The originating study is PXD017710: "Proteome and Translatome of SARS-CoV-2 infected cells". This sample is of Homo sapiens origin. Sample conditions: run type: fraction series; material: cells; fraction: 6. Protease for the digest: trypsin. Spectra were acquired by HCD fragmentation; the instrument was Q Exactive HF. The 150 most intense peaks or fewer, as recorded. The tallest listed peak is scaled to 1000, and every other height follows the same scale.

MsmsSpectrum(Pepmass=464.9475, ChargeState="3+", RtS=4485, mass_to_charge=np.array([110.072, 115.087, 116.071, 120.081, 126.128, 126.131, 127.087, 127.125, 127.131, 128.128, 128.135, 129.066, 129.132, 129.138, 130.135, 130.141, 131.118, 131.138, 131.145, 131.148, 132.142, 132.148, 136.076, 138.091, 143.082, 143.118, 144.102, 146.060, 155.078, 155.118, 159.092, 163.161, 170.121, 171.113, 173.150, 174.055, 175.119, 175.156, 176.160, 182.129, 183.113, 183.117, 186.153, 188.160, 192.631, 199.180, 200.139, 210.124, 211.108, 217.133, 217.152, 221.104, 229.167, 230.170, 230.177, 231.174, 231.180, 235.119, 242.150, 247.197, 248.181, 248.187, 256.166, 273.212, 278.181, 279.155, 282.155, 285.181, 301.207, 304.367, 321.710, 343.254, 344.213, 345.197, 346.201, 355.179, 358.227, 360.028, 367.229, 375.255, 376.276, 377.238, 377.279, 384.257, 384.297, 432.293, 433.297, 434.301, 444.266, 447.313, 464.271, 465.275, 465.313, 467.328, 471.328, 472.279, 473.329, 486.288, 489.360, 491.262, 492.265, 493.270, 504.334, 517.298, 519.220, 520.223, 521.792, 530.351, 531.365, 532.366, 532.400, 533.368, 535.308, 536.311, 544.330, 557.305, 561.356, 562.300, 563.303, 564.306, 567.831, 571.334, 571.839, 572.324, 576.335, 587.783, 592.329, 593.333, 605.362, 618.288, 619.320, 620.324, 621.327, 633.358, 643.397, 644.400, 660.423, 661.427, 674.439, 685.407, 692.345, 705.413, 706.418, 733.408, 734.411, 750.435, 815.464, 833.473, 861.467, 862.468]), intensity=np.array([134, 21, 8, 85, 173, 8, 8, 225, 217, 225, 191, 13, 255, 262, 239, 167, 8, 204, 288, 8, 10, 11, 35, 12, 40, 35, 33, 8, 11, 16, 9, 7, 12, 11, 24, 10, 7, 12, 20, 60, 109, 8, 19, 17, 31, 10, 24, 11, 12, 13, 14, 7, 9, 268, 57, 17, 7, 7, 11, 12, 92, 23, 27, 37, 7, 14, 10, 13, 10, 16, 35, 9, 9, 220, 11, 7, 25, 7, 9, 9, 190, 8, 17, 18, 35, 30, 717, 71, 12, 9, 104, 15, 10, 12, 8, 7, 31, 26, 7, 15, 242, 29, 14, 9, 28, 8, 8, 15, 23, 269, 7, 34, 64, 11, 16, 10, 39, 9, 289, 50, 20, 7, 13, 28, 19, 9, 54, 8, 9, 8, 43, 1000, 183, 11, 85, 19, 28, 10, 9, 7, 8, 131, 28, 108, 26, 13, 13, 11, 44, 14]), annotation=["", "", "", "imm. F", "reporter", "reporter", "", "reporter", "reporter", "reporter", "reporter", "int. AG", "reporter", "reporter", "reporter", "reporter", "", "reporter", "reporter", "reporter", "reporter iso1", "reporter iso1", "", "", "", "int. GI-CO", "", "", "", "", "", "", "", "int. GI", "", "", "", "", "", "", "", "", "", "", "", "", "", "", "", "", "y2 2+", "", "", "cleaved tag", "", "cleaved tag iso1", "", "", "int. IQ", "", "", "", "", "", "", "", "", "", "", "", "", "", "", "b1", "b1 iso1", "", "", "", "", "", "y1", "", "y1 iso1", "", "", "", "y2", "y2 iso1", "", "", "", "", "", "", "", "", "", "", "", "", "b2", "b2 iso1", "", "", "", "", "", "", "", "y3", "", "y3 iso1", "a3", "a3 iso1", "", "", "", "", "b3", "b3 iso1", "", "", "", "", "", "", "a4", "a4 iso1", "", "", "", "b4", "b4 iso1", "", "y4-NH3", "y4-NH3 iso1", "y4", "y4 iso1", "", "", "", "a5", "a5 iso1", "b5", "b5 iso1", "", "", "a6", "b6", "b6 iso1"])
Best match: [+229.1629]-DFAGIQVGK[+229.1629]
Conf.: 99%
Formula: C58[13C]8H107N13[15N]2O17
Precursor mass error: +2.0 ppm
Matched intensity: 78%
Bonds covered: 8 of 8
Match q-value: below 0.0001
Protein: Specifically androgen-regulated gene protein (SARG, Q9BW04)
Measured neutral mass: 1391.821 Da
Order not fixed by the main ion series: none